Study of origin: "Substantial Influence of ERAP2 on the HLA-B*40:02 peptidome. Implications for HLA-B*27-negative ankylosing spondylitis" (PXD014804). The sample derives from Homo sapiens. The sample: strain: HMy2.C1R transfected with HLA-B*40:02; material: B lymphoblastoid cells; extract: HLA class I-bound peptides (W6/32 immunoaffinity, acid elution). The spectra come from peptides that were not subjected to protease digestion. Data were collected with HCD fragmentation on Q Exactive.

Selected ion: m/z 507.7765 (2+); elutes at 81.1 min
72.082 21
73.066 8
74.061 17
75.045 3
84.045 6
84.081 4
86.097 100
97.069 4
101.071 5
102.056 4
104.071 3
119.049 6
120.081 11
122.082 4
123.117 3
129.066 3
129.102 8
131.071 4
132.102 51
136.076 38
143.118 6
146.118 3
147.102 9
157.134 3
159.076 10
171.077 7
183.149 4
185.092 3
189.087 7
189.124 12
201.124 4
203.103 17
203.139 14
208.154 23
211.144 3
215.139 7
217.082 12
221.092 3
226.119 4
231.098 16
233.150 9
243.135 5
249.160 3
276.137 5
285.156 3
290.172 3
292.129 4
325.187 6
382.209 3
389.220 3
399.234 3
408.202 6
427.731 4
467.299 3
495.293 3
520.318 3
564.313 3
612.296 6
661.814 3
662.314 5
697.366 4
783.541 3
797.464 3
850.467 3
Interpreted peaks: 132.102 y1 +L | 203.139 y2 +A | 290.172 y3 +S | 231.098 b2 +TE | 612.296 b6 | 74.061 a1 | 203.103 a2 | 285.156 ING internal | 325.187 PIN internal | 382.209 PING internal | 495.293 PINGL internal | 84.045 imm. E-H2O | 86.097 imm. L/I | 102.056 imm. E
Possible sequences: {"TEPINGLSAL": 0.98}
Modified residues: none
Monoisotopic mass: 1013.5393 Da
Precursor error: -0.9 ppm
Bonds covered: 5 of 9
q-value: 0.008
Source protein: Ankyrin repeat and EF-hand domain-containing protein 1 (ANKEF1, Q9NU02)
Location: 43-52
Organism: Homo sapiens
Observed mass: 1013.538 Da
Stretches of unproven order: T1-E2, P3-G6